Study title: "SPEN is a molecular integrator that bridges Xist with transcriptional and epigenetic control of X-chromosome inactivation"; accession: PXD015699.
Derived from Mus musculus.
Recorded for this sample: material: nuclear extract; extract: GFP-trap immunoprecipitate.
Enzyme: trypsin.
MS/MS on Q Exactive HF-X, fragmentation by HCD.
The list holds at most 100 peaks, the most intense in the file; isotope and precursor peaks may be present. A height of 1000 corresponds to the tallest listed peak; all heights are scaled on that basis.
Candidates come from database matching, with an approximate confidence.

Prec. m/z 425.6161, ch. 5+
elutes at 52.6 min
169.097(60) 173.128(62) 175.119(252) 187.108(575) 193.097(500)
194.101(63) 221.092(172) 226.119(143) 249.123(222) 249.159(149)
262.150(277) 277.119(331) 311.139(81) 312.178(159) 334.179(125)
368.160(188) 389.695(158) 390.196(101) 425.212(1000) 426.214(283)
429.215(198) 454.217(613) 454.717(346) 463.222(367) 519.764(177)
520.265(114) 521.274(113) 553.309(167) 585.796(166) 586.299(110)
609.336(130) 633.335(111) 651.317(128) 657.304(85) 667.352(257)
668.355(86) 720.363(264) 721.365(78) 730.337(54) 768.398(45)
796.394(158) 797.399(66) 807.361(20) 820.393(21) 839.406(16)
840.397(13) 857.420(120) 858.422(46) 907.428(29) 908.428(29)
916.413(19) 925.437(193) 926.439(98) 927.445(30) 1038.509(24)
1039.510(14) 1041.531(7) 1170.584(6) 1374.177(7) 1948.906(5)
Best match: DVSLHSALMEAIHSSGGREK
Probability: 0.90
Modifications: none | Elemental formula: C88H146N28O31S | Monoisotopic mass: 2123.0430 Da | Error: +0.5 ppm | Cleavages seen: 5 of 19 | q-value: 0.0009 | Organism: Mus musculus | Residues the ladder does not order: D1-L8, E10-I12, S15-K20
Annotation:
ion	m/z
a2	187.11
int(SLHS)	425.21
int(SLHS) isotope	426.21
y8 2+	429.22
y11 2+	585.80
y11 2+ isotope	586.30
y6	633.34
y12 2+	651.32
y7	720.36
y7 isotope	721.37
y8-H2O	839.41
y8-NH3	840.40
y8	857.42
y8 isotope	858.42
y11	1170.58